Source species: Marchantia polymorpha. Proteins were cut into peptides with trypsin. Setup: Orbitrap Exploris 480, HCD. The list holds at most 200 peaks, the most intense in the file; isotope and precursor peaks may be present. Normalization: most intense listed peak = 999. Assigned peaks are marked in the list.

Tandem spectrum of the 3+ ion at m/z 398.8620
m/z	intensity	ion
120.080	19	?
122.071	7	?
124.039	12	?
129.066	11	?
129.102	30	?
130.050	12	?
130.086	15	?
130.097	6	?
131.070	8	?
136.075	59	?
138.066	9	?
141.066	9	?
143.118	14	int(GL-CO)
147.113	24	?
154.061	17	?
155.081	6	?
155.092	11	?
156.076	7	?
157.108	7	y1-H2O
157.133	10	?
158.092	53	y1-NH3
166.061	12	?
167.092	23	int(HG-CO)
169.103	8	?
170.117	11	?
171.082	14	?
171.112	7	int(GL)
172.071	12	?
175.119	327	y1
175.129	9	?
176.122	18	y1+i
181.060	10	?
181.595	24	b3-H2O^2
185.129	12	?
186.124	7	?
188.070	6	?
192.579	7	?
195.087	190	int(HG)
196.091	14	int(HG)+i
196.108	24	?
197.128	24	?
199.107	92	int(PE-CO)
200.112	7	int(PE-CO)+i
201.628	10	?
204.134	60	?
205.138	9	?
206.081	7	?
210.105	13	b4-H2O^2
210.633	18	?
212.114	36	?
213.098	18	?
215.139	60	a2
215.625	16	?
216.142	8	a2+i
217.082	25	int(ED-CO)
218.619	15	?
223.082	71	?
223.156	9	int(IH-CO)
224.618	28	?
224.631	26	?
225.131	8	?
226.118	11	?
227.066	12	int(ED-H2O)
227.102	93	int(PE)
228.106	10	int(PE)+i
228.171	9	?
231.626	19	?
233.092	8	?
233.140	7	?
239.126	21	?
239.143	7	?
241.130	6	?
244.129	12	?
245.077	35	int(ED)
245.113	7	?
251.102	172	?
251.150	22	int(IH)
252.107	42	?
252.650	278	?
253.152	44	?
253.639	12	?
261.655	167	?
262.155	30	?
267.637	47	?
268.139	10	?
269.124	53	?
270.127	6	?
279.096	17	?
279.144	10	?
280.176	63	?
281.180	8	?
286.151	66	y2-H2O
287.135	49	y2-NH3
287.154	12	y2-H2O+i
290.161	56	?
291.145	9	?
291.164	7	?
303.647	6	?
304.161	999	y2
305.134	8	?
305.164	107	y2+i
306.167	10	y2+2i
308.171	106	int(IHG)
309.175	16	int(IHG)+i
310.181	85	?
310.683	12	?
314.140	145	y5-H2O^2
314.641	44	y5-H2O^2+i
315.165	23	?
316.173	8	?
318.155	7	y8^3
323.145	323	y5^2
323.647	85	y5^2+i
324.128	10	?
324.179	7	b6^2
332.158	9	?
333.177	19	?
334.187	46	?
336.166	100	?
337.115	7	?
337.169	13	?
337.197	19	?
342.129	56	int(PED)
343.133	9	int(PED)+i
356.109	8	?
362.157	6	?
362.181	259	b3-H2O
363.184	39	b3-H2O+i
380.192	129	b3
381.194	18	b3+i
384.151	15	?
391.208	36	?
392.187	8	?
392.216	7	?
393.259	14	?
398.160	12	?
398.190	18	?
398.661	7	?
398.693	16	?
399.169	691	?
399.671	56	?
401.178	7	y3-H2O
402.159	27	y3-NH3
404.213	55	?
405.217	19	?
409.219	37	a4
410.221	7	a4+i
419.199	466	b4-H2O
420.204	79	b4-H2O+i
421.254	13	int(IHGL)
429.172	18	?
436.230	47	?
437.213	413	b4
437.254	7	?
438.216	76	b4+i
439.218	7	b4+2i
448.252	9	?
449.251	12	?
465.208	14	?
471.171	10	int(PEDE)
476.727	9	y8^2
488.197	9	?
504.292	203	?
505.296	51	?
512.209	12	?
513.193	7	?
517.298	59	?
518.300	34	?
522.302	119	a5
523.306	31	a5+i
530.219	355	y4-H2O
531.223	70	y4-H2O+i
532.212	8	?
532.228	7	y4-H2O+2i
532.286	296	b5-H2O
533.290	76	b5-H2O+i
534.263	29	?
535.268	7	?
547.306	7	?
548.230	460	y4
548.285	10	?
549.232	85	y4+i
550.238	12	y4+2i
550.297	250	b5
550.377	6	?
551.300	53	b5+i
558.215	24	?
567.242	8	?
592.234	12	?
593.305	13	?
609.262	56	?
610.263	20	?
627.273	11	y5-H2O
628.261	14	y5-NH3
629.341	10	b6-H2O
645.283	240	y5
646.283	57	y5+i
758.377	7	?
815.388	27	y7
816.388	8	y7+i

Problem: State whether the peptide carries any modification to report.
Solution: No modifications to list.

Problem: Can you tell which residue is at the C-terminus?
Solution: It is arginine (R).

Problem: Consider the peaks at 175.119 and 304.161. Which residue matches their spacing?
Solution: Subtraction gives 129.042, which matches the residue mass of glutamate (E) (129.043).

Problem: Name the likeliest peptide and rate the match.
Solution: EIHGLPEDER 0.99